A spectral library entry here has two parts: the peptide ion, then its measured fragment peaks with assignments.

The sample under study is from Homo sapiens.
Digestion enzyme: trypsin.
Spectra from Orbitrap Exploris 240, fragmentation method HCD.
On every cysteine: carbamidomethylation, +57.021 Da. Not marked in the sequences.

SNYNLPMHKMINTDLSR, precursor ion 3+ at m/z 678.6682
110.0713 64 [imm(H)]
115.0502 20
120.0807 15
129.1021 43
136.0755 71 [imm(Y)]
147.1125 6
153.1023 6
157.0606 28
159.0912 6
167.0445 8
174.0867 9 [a2]
175.1187 21 [y1]
185.0553 24 [b2-17]
200.1389 12 [int(NL-28)]
202.0818 100 [b2]
228.1338 9 [int(NL)]
250.1172 10 [int(NY-28)]
261.0855 6
262.1502 6 [y2]
266.1608 22 [int(HK)]
269.1052 8 [int(MH)]
278.1130 41 [int(NY)]
320.1237 10
348.1183 9 [b3-17]
365.1444 19 [b3]
366.1581 19 [int(PMH)]
375.2345 40 [y3]
390.2076 7
417.1401 12
434.1621 7
451.2345 10
462.1611 19 [b4-17]
479.1863 9 [b4]
490.2618 9 [y4]
494.2540 17 [int(PMHK)]
530.2252 6
539.2896 12 [y9^2]
575.2450 7 [b5-17]
591.3076 16 [y5]
592.2695 8 [b5]
607.8173 46 [y10^2]
625.2943 8 [int(PMHKM)]
673.3421 10 [y11^2]
688.3233 6 [y6-17]
705.3511 47 [y6]
712.8636 7 [y12-18^2]
713.3540 9
721.8642 100 [y12^2]
738.3741 8 [int(PMHKMI)]
778.4058 22 [y13^2]
818.4343 39 [y7]
826.9130 6 [y14-17^2]
827.4100 8 [y14-17^2 M+1]
835.4278 15 [y14^2]
845.3820 7
908.4577 7
916.9565 21 [y15^2]
949.4743 66 [y8]
979.9722 9
980.4592 7
1077.5675 35 [y9]
1214.6359 12 [y10]
1442.7155 7 [y12]
1443.7136 8 [y12 M+1]
Match probability: 0.99

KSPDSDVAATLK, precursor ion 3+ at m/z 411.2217
101.0713 10
102.0549 8
110.0714 27
115.0866 16
120.0809 19
128.1070 8
129.0930 6
129.1022 100 [y1-18]
130.0649 12
130.0862 15 [y1-17]
136.0754 21
143.0814 9
143.1178 6
147.1125 35 [y1]
157.1332 12
158.0920 11
159.0910 18
162.7528 7
170.0598 7
173.1283 7
175.1188 40
183.1119 6
185.0914 9
185.1288 7
187.1442 9
201.1234 6
213.0867 9
216.1342 7 [b2]
226.1185 14 [int(AAT-18)]
242.1859 6 [y2-18]
244.1286 14 [int(AAT)]
260.1968 16 [y2]
262.1510 8
275.2064 8
287.1242 12
300.1189 7 [int(SPD)]
327.0772 6
333.1886 28
339.2015 7
361.2440 12 [y3]
374.2511 10
400.2302 10
415.1443 26 [int(PDSD)]
428.2126 6 [b4]
432.2833 18 [y4]
445.2858 20
446.2722 15
451.2642 14
452.2158 10
498.7821 6
502.1783 13
503.3185 38 [y5]
508.7584 6
515.7859 18
516.3306 24
517.3121 16
557.3777 8
566.3089 22
570.2597 6
589.2551 6
612.2599 7 [b6-18]
629.4080 16
630.2717 37 [b6]
729.3386 6 [b7]
Match probability: 0.99

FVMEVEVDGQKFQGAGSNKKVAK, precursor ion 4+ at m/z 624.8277
101.0713 4 [imm(Q)]
102.0551 9 [imm(E)]
103.0542 4
104.0530 23 [imm(M)]
110.0714 7
120.0807 100 [imm(F)]
129.1021 44 [y1-18]
130.0861 5 [y1-17]
136.0753 5
147.1126 10 [y1]
155.1175 4
175.1189 8
183.1124 8
187.1069 4
188.0734 7
201.1229 22 [y2-17]
203.1207 6
211.1075 5 [int(EV-18)]
218.1494 6 [y2]
219.1487 86 [a2]
229.1176 17 [int(EV)]
233.0949 22 [int(ME-28)]
240.1338 10
247.1437 28 [b2]
261.0896 43 [int(ME)]
317.2176 5 [y3]
358.1618 5 [int(EVE)]
360.1578 13 [int(VME)]
399.2225 7
400.2556 5
445.3122 4 [y4]
489.1973 7 [int(MEVE)]
535.7552 6
550.2795 4
631.3382 5
649.3505 5
664.0286 5 [y19^3]
681.8907 5 [y13^2]
690.3428 6
701.3823 5
704.3297 4
707.3717 3
723.3734 6
774.4380 16 [y15^2]
789.3981 4
804.4031 6
822.9357 4 [y16-18^2]
823.4329 7 [y16-17^2]
831.5026 6 [y8]
831.9473 19 [y16^2]
869.9114 4
872.4689 4
872.9630 6 [y17-17^2]
881.4841 16 [y17^2]
934.4505 5
936.9950 5 [y18-18^2]
937.4940 7 [y18-17^2]
946.0027 14 [y18^2]
954.4244 4
959.5677 8 [y10]
960.5562 4
995.5418 12 [y19^2]
1234.6989 6 [y12]
1235.6707 4
Match probability: 0.99